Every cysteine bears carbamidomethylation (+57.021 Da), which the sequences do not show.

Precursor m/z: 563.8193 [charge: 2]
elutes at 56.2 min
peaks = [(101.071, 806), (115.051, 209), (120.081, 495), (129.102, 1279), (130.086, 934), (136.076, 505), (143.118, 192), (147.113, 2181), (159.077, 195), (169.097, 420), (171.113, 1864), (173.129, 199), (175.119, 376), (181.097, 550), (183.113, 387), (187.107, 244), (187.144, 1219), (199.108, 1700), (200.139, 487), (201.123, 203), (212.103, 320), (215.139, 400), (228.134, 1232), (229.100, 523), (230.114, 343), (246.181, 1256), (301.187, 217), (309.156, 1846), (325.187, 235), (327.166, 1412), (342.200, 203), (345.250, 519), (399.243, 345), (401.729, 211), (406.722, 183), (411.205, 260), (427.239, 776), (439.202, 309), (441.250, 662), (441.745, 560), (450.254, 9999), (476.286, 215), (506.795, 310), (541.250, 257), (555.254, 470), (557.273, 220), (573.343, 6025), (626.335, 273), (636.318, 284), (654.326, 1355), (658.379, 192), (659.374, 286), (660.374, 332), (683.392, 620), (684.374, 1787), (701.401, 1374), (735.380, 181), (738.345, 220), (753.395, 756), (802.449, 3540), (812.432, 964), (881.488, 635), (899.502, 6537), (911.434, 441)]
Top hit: GGLPTQPMVVK, near certain, 99%
Molecular formula: C50H87N13O14S; Calculated mass: 1125.6216 Da; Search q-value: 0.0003
Matched peaks: y1 at 147.113, y2 at 246.181, y3 at 345.250, y4 at 476.286, y5 at 573.343, y6 at 701.401, y7 at 802.449, y7++ at 401.729, y8 at 899.502, y8++ at 450.254, y9++ at 506.795, b2 at 115.051, b3 at 228.134, b4 at 325.187, y1-H2O at 129.102, y1-NH3 at 130.086, y6-NH3 at 684.374, y8-H2O at 881.488, y8-H2O++ at 441.250, y8-NH3++ at 441.745, a3 at 200.139, internal GL-CO at 143.118, internal GL at 171.113, internal PT-H2O at 181.097, internal PT at 199.108, internal TQ-H2O at 212.103, internal PM at 229.100, internal TQ at 230.114, internal PTQ-H2O at 309.156, internal PTQ at 327.166, internal PMVV at 427.239, internal PTQPMV at 654.326, imm. Q at 101.071

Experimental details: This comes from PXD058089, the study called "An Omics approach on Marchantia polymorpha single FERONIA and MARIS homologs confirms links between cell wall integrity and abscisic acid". The analysed material came from Marchantia polymorpha. Sample conditions: run type: fraction series; material: thallus with rhizoids; pooled conditions: Tak-1, Tak-2, Mpfer-1, Mpmri-1; extract: strong cation exchange fractionation; fraction: SCX fraction 5. Digestion enzyme: trypsin. The spectra come from Q Exactive Plus, and fragmentation was by HCD.